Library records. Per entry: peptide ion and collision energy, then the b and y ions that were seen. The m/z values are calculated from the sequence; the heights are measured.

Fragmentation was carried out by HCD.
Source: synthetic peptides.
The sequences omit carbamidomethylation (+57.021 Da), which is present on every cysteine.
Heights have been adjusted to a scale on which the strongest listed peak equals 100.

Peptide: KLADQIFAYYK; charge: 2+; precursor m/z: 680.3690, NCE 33
147.11 34.7 [y1]
242.19 13.3 [b2]
310.18 64.0 [y2]
313.22 8.0 [b3]
408.73 5.3 [b7^2]
428.25 9.3 [b4]
473.24 30.7 [y3]
544.28 29.3 [y4]
556.31 6.7 [b5]
669.39 16.0 [b6]
691.34 36.0 [y5]
804.43 13.3 [y6]
816.46 16.0 [b7]
887.50 36.0 [b8]
932.49 28.0 [y7]
1047.51 26.7 [y8]
1050.56 36.0 [b9]
1118.55 100.0 [y9]
1213.63 10.7 [b10]
1231.64 40.0 [y10]

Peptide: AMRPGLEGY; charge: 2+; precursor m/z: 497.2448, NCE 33
182.08 100.0 [y1]
203.08 3.0 [b2]
239.10 62.0 [y2]
313.68 2.0 [b6^2]
359.19 44.0 [b3]
368.15 2.0 [y3]
378.20 3.0 [b7^2]
406.71 5.0 [b8^2]
513.26 18.0 [b5]
626.34 51.0 [b6]
635.30 13.0 [y6]
755.39 83.0 [b7]
791.40 19.0 [y7]
812.41 52.0 [b8]
922.45 4.0 [y8]

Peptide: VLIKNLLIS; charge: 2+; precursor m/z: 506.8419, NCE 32
106.05 13.0 [y1]
213.16 26.0 [b2]
219.13 32.0 [y2]
326.24 7.0 [b3]
568.38 9.0 [b5]
681.47 87.0 [b6]
794.55 100.0 [b7]
800.52 12.0 [y7]
907.63 6.0 [b8]

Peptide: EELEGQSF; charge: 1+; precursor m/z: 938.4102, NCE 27
166.09 19.5 [y1]
253.12 47.6 [y2]
259.09 100.0 [b2]
372.18 81.7 [b3]
381.18 29.3 [y3]
438.20 28.1 [y4]
501.22 72.0 [b4]
558.24 23.2 [b5]
567.24 37.8 [y5]
680.33 52.4 [y6]
686.30 61.0 [b6]
773.33 46.3 [b7]

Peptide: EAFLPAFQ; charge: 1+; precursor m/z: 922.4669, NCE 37
147.08 74.0 [y1]
201.09 98.0 [b2]
294.14 100.0 [y2]
348.16 36.0 [b3]
365.18 7.0 [y3]
462.23 41.0 [y4]

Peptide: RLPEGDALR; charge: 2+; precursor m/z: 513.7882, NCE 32
175.12 54.0 [y1]
270.19 16.0 [b2]
359.24 85.0 [y3]
379.20 20.0 [y7^2]
496.29 18.0 [b4]
531.29 20.0 [y5]
660.33 6.0 [y6]
668.34 100.0 [b6]
739.37 47.0 [b7]
757.38 56.0 [y7]
852.46 27.0 [b8]
870.47 28.0 [y8]

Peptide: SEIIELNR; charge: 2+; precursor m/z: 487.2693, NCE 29
175.12 6.0 [y1]
217.08 83.0 [b2]
289.16 6.0 [y2]
322.69 3.0 [y5^2]
330.17 28.0 [b3]
379.23 5.0 [y6^2]
402.25 20.0 [y3]
443.25 2.0 [b4]
531.29 76.0 [y4]
572.29 1.0 [b5]
644.37 100.0 [y5]
757.46 69.0 [y6]

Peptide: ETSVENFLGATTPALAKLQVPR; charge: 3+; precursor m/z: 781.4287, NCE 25
231.10 6.0 [b2]
272.17 3.0 [y2]
318.13 5.0 [b3]
371.24 2.0 [y3]
406.26 1.0 [y7^2]
417.20 5.0 [b4]
499.30 2.0 [y4]
546.24 4.0 [b5]
546.85 14.0 [y10^2]
597.37 7.0 [y11^2]
612.38 4.0 [y5]
647.90 14.0 [y12^2]
660.28 3.0 [b6]
683.41 17.0 [y13^2]
711.92 100.0 [y14^2]
740.48 3.0 [y6]
768.47 70.0 [y15^2]
807.35 5.0 [b7]
811.51 4.0 [y7]
842.00 27.0 [y16^2]
899.02 42.0 [y17^2]
920.44 2.0 [b8]
924.60 1.0 [y8]
963.54 49.0 [y18^2]
1013.08 8.0 [y19^2]
1056.59 13.0 [y20^2]
1092.69 15.0 [y10]
1193.74 3.0 [y11]
1294.78 3.0 [y12]
1422.84 3.0 [y14]

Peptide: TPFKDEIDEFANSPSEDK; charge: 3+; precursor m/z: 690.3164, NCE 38
147.11 21.0 [y1]
199.11 21.0 [b2]
262.14 24.0 [y2]
288.14 2.0 [y5^2]
346.18 8.0 [b3]
391.18 15.0 [y3]
473.73 8.0 [b8^2]
478.21 22.0 [y4]
538.25 4.0 [b9^2]
575.27 100.0 [y5]
589.30 13.0 [b5]
662.30 41.0 [y6]
718.34 22.0 [b6]
776.34 40.0 [y7]
831.42 9.0 [b7]
847.38 36.0 [y8]
946.45 20.0 [b8]
994.45 10.0 [y9]
1075.49 18.0 [b9]

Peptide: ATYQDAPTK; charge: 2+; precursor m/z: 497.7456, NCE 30
147.11 7.0 [y1]
173.09 37.0 [b2]
248.16 6.0 [y2]
330.17 4.0 [y6^2]
345.21 47.0 [y3]
411.70 41.0 [y7^2]
416.25 34.0 [y4]
462.23 9.0 [y8^2]
531.28 60.0 [y5]
579.24 3.0 [b5]
659.34 71.0 [y6]
822.40 100.0 [y7]
923.45 9.0 [y8]